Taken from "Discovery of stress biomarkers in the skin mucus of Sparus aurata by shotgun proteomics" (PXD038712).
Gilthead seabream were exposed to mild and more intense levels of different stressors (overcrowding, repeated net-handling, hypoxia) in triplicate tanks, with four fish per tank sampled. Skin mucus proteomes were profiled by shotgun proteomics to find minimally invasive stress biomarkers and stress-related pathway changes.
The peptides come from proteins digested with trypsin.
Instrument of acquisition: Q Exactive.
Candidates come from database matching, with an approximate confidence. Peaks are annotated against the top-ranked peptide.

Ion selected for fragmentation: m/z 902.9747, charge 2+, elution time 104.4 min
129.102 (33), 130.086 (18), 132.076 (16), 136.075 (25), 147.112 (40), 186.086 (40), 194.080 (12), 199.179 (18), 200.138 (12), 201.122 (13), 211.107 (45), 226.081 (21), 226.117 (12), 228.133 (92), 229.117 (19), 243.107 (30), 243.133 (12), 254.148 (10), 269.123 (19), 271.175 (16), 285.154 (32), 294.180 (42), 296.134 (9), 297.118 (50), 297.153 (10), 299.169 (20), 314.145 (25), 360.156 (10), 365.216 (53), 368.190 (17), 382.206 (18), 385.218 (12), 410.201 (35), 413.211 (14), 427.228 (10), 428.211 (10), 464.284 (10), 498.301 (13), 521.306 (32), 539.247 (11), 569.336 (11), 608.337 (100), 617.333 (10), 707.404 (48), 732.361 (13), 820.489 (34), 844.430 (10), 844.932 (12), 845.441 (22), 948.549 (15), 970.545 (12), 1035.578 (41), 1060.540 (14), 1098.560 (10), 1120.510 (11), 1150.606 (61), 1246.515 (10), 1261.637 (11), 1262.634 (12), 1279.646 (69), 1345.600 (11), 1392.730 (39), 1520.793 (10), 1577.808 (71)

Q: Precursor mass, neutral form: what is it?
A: The neutral mass is 1803.935 Da, from (m/z − 1.00728) × 2.

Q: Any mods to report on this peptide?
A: Modifications to report: none.

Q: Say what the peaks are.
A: 608.337 y6, 228.133 b2, 1577.808 y16, 1279.646 y12, 1150.606 y11, 365.216 y3, 707.404 y7, 211.107 b2-17, 294.180 y2, 1035.578 y10, 186.086 int(QG), 147.112 y1, 1392.730 y13, 820.489 y8, 129.102 y1-18, 521.306 y5, 285.154 b3, 243.107 int(QGG), 314.145 int(QGGA), 845.441 y17-18^2+ 13C2, 299.169 int(GGAL), 130.086 y1-17, 948.549 y9, 413.211 b5, 1262.634 y12-18 13C, 844.932 y17-18^2+ 13C, 385.218 a5, 200.138 a2, 243.133 int(LE), 1261.637 y12-18, 1520.793 y15, 464.284 y4, 844.430 y17-18^2+

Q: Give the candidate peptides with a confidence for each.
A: VQGGALEDSQLVSGVAFK
ID confidence: near certain
Other candidates: none found